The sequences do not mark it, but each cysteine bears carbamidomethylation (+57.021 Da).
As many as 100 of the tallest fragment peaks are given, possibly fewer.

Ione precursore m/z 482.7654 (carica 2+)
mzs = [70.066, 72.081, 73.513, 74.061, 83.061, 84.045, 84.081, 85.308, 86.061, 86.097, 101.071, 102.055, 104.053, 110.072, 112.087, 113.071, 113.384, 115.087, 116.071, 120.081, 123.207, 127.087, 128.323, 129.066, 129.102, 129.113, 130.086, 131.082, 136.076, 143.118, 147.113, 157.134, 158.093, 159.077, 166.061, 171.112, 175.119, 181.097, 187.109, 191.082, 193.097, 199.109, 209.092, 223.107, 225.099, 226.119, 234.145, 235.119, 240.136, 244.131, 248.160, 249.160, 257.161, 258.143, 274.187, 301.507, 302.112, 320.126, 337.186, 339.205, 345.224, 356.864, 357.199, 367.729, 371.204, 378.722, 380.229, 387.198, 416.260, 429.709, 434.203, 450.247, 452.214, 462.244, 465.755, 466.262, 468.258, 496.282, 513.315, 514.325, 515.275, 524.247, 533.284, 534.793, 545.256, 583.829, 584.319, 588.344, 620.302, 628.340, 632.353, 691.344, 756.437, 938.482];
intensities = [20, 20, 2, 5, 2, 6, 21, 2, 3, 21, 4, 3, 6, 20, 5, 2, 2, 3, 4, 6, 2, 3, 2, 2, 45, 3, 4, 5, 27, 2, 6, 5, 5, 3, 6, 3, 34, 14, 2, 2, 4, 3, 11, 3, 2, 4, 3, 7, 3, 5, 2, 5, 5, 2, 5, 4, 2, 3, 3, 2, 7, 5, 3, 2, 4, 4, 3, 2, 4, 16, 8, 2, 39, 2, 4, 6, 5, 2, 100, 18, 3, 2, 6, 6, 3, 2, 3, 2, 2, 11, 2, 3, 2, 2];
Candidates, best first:
* (pyro)-QPKDPAAVR (almost certain, 99%)
PTMs: cyclisation to pyroglutamate on the N-terminus | Chemical formula: C42H69N13O13 | Monoisotopic mass: 963.5138 Da | From protein: Uncharacterized protein (OGH68_18175, A0ABY6I883) | Protein positions: 76-84 | Precursor neutral mass: 963.516 Da | Order taken from the database: Q1-P2
Annotated peaks: P immonium at 70.066, V immonium at 72.081, a1 at 84.045, K-NH3 immonium at 84.081, Q immonium at 101.071, R-NH3 immonium at 112.087, R immonium at 129.113, int. AV-CO at 143.118, y1-NH3 at 158.093, int. AV at 171.112, y1 at 175.119, a2 at 181.097, b2-H2O at 191.082, b2 at 209.092, int. PAA at 240.136, int. KD at 244.131, y5++ at 257.161, y2 at 274.187, b3 at 337.186, int. PAAV at 339.205, y3 at 345.224, y7++ at 378.722, b8-NH3++ at 387.198, y4 at 416.260, b4-H2O at 434.203, b4 at 452.214, y5-NH3 at 496.282, y5 at 513.315, b6 at 620.302, y6 at 628.340, b7 at 691.344, y7 at 756.437

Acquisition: Sample organism: Streptomyces peucetius subsp. caesius. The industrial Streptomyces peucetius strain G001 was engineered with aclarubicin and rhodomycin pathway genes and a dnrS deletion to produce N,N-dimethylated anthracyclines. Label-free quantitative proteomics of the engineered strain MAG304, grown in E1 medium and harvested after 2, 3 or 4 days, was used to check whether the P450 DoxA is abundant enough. The peptides come from proteins digested with trypsin. MS/MS on Q Exactive HF, fragmentation by HCD.